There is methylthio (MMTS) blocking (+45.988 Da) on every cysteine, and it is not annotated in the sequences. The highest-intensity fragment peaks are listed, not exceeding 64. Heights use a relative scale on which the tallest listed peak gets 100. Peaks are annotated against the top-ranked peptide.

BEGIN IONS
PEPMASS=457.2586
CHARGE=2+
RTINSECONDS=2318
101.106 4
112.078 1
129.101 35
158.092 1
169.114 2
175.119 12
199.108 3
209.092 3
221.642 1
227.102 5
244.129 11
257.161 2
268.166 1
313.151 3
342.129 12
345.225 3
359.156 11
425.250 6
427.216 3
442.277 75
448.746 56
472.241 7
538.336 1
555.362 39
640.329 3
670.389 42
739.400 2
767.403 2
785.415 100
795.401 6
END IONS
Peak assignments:
ion	m/z
y1 +R	175.119
y3 +AV	345.225
y4 +P	442.277
y4²⁺	221.642
y5 +L	555.362
y6 +D	670.389
y7 +D	785.415
b2 +KD	244.129
b3 +D	359.156
b4 +L	472.241
b6 +PA	640.329
b7 +V	739.400
y1-NH3	158.092
y2-NH3	257.161
y4-NH3	425.250
y5-NH3	538.336
y7-H2O	767.403
b2-NH3	227.102
b3-NH3	342.129
a1	101.106
precursor-NH3²⁺	448.746
PAV internal	268.166
Likeliest peptide: KDDLPAVR
Match probability: 0.99
Close rivals: none found
Mass error: -0.3 ppm; Share of listed intensity explained: 88%; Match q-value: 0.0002; From protein: protein disulfide-isomerase (HPBE_LOCUS6202, A0A183FHF8); Protein positions: 345-352; Organism: Heligmosomoides polygyrus; Measured neutral mass: 912.503 Da; Residues the ladder does not order: none

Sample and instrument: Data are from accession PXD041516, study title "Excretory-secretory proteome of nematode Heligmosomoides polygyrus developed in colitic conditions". The biological source of the sample is Heligmosomoides polygyrus bakeri. The study compares the excretory-secretory proteins of Heligmosomoides polygyrus bakeri fourth-stage larvae, males and females, that developed in mice with dextran sulphate sodium-induced colitis or in untreated control mice. Larvae were collected six days after infection, cultured by sex, and their secreted proteins identified by LC-MS/MS. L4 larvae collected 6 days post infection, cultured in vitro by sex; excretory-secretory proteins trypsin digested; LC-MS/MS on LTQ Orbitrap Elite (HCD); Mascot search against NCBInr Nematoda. Experimental condition: material: excretory-secretory products; time: L4 stage (6 days post infection). Enzyme used for proteolysis: trypsin. MS instrument: LTQ Orbitrap Elite.